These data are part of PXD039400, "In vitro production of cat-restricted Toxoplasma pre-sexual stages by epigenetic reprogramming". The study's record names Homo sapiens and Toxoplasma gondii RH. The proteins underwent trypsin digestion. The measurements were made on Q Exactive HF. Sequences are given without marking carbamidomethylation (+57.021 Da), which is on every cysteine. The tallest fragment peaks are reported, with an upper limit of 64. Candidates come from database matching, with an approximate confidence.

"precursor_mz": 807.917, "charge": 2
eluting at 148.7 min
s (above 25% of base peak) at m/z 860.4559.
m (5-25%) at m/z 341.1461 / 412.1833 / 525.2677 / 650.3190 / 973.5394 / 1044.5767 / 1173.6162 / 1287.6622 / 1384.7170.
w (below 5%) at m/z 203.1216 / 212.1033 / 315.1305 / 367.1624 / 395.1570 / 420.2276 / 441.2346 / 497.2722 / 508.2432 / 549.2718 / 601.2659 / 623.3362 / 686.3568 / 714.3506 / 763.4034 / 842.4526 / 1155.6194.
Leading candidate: MVPNEALPLTECLK
Conf.: 0.99
PTMs: only the fixed ones; Chemical formula: C70H119N17O22S2; Calculated mass: 1613.8157 Da; Intensity explained: 94%; Bonds covered: 10 of 13; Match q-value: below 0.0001; Precursor neutral mass: 1613.819 Da
Assignments: 860.4559 = y7, 973.5394 = y8, 1044.5767 = y9, 1287.6622 = y11, 1173.6162 = y10, 1384.7170 = y12, 412.1833 = internal PNEA, 650.3190 = y5, 341.1461 = internal PNE, 525.2677 = internal PNEAL, 842.4526 = y7-H2O, 420.2276 = y3, 714.3506 = internal PLTECL, 212.1033 = internal PN, 1155.6194 = y10-H2O, 549.2718 = y4, 763.4034 = y6, 601.2659 = internal PLTEC, 203.1216 = a2, 315.1305 = internal NEA, 441.2346 = internal PLTE